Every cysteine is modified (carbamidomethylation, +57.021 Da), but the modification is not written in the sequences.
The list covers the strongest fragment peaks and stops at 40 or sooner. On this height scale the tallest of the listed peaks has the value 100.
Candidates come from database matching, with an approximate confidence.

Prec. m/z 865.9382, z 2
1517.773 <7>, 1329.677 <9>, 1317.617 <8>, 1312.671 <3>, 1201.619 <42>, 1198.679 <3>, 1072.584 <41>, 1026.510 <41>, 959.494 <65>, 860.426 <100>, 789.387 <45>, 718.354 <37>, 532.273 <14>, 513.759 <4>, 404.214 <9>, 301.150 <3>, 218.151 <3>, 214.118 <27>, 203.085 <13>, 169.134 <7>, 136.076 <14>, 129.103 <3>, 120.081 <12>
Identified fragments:
m/z 218.151: y2
m/z 404.214: y4
m/z 532.273: y5
m/z 718.354: y6
m/z 789.387: y7
m/z 860.426: y8
m/z 959.494: y9
m/z 1072.584: y10
m/z 1201.619: y11
m/z 1329.677: y12
m/z 1517.773: y14
m/z 214.118: b2
m/z 301.150: b3
m/z 129.103: y1-H2O
Call: VNSTQELVAAWQDAAK
How sure: confident, 99%
Modified residues: none; Chemical formula: C75H119N21O26; Calculated mass: 1729.8635 Da; Bond coverage: 12 of 15; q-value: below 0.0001; Protein: D-alanine--D-alanine ligase B (ddlB, Q88N74); Residues: 165-180

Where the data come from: The sample derives from Pseudomonas putida KT2440. Conditions of this sample: strain: PaW85 (KT2440 isogenic); material: whole cells; genotype: wild type; medium: M9 glucose + casamino acids; time: mid-log phase. Proteins were proteolysed with trypsin. Data were collected on LTQ Orbitrap XL.